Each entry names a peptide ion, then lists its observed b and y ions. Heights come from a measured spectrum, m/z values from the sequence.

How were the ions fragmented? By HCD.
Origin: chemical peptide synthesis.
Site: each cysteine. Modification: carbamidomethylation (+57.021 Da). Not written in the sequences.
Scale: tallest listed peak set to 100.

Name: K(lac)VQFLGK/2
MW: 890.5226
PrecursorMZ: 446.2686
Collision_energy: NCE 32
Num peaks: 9
147.113 82 y1
204.134 100 y2
300.192 62 b2
317.218 36 y3
428.250 64 b3
464.287 28 y4
575.319 57 b4
592.345 66 y5
691.414 29 y6

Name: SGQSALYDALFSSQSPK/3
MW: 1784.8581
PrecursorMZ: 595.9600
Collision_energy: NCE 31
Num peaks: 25
145.061 15 b2
147.113 25 y1
244.166 46 y2
273.119 11 b3
360.151 21 b4
390.698 10 y7^2
431.188 25 b5
459.256 23 y4
540.272 6 y10^2
544.273 9 b6
546.288 32 y5
633.320 100 y6
707.336 5 b7
757.380 7 y14^2
780.389 99 y7
821.410 1 y15^2
822.363 9 b8
849.920 2 y16^2
893.400 18 b9
893.473 19 y8
964.510 8 y9
1006.484 6 b10
1079.537 3 y10
1153.552 2 b11
1242.600 1 y11

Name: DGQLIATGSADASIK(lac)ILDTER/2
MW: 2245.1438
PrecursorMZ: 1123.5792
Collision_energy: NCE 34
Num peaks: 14
175.119 70 y1
301.114 100 b3
405.209 43 y3
414.198 56 b4
633.320 22 y5
746.404 22 y6
946.520 27 y7
1146.636 12 y9
1217.674 32 y10
1332.701 35 y11
1403.738 23 y12
1547.791 43 y14
1648.839 24 y15
1719.876 46 y16

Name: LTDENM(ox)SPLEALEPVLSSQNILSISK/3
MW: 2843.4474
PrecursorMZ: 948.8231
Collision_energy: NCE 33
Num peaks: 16
147.113 87 y1
215.139 65 b2
234.145 75 y2
330.166 35 b3
347.229 17 y3
434.261 43 y4
547.345 43 y5
660.429 23 y6
693.404 20 y13^2
807.319 22 b7
902.531 29 y8
989.563 53 y9
1076.595 94 y10
1189.679 54 y11
1217.535 43 b11
1385.800 100 y13

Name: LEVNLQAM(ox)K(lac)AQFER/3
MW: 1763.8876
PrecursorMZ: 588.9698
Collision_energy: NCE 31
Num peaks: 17
175.119 91 y1
243.134 100 b2
304.162 15 y2
342.202 29 b3
425.725 8 y6^2
451.230 23 y3
456.245 15 b4
558.292 7 b9^2
569.329 5 b5
579.289 61 y4
650.326 52 y5
697.388 10 b6
768.425 8 b7
826.409 10 y13^2
850.442 36 y6
997.477 6 y7
1068.514 15 y8

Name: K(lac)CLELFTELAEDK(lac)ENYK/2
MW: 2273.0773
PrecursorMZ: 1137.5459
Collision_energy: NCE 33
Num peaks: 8
147.113 27 y1
424.219 42 y3
553.262 62 y4
753.378 65 y5
868.405 81 y6
997.447 100 y7
1068.484 79 y8
1181.568 54 y9

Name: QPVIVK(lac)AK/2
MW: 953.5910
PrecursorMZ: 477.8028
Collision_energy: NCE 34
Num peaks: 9
147.113 25 y1
218.150 33 y2
226.119 2 b2
413.773 3 y7^2
418.266 81 y3
517.334 100 y4
630.419 54 y5
729.487 52 y6
808.493 4 b7

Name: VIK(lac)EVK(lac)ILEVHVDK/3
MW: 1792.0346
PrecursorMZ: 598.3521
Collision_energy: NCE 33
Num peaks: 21
147.113 34 y1
213.160 26 b2
262.140 22 y2
299.171 11 y5^2
361.208 17 y3
413.276 46 b3
420.235 8 y7^2
421.255 7 b6^2
498.267 49 y4
542.318 39 b4
597.336 49 y5
626.369 8 y10^2
641.387 33 b5
726.378 62 y6
790.948 7 y12^2
839.462 100 y7
841.503 16 b6
952.546 55 y8
1152.662 27 y9
1251.731 20 y10
1380.773 9 y11

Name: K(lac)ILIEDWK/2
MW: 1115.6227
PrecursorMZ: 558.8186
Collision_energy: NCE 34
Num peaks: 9
147.113 28 y1
314.207 40 b2
333.192 62 y2
427.292 18 b3
448.219 25 y3
577.262 27 y4
690.346 32 y5
803.430 100 y6
916.514 21 y7

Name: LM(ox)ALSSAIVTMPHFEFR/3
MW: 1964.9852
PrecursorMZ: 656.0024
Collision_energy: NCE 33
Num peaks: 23
175.119 15 y1
261.127 44 b2
322.187 17 y2
332.164 41 b3
368.182 6 y5^2
416.709 17 y6^2
445.248 2 b4
451.230 5 y3
532.753 3 y8^2
582.287 5 y9^2
598.298 11 y4
638.829 4 y10^2
690.349 6 b7
735.357 10 y5
803.433 3 b8
832.410 100 y6
963.451 22 y7
1064.498 72 y8
1163.567 51 y9
1276.651 15 y10
1347.688 5 y11
1434.720 3 y12
1521.752 5 y13

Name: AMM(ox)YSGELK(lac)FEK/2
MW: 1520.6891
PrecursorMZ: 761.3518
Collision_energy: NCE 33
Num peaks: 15
147.113 23 y1
203.085 39 b2
276.155 10 y2
350.120 39 b3
423.224 48 y3
513.184 2 b4
550.244 3 b9^2
600.216 2 b5
623.340 37 y4
736.424 29 y5
865.467 11 y6
922.488 67 y7
1009.520 100 y8
1172.583 87 y9
1319.619 10 y10

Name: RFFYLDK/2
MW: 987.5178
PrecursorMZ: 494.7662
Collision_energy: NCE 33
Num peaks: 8
147.113 79 y1
262.140 55 y2
304.177 6 b2
375.224 10 y3
451.245 38 b3
614.309 100 b4
727.393 49 b5
842.420 87 b6